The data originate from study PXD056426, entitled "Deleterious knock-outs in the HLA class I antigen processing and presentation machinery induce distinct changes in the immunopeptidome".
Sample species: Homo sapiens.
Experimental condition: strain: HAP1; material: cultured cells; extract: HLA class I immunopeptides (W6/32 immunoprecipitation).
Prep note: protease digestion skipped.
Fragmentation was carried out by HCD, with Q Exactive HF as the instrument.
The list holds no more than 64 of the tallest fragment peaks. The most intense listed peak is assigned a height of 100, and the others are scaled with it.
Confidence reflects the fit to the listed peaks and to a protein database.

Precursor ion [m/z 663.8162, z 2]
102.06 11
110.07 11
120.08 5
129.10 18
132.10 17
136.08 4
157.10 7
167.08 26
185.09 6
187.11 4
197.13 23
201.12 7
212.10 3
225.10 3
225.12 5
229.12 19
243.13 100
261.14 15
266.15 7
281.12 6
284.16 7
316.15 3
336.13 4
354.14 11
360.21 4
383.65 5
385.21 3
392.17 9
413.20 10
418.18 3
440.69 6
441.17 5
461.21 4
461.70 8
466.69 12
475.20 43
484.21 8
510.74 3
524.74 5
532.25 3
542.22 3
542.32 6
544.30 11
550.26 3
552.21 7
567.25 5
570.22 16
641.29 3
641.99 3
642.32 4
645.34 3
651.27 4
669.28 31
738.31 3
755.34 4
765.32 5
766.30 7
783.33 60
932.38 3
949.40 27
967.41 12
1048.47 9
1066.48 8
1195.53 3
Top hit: SEHSEVNPSVEL
Estimated probability: 0.99
Chemical formula: C55H87N15O23
Precursor error: +6.0 ppm
Explained intensity: 82%
Cleavages seen: 9 of 11
Protein match: Microtubule organization protein AKNA (AKNA, Q7Z591)
Location: 184-195
Taxon: Homo sapiens
Neutral mass: 1325.618 Da
Residues whose order the peaks leave open: S1-H3
Labelled peaks:
102.06 11 imm(E)
110.07 11 imm(H)
120.08 5 none
129.10 18 none
132.10 17 y1
136.08 4 none
157.10 7 int PS-28
167.08 26 int PS-18
185.09 6 int PS
187.11 4 int SV
197.13 23 none
201.12 7 int EV-28
212.10 3 int NP
225.10 3 int HS
225.12 5 none
229.12 19 int EV
243.13 100 y2-18
261.14 15 y2
266.15 7 int PSV-18
281.12 6 none
284.16 7 int PSV
316.15 3 int SEV
336.13 4 b3-18
354.14 11 b3
360.21 4 y3
383.65 5 b7-17^2
385.21 3 none
392.17 9 b7^2
413.20 10 int PSVE
418.18 3 none
440.69 6 b8^2
441.17 5 b4
461.21 4 none
461.70 8 none
466.69 12 none
475.20 43 b9-18^2
484.21 8 b9^2
510.74 3 none
524.74 5 b10-18^2
532.25 3 none
542.22 3 a5
542.32 6 none
544.30 11 y5
550.26 3 none
552.21 7 b5-18
567.25 5 none
570.22 16 b5
641.29 3 a6
641.99 3 none
642.32 4 none
645.34 3 none
651.27 4 b6-18
669.28 31 b6
738.31 3 none
755.34 4 a7
765.32 5 b7-18
766.30 7 b7-17
783.33 60 b7
932.38 3 none
949.40 27 b9-18
967.41 12 b9
1048.47 9 b10-18
1066.48 8 b10
1195.53 3 b11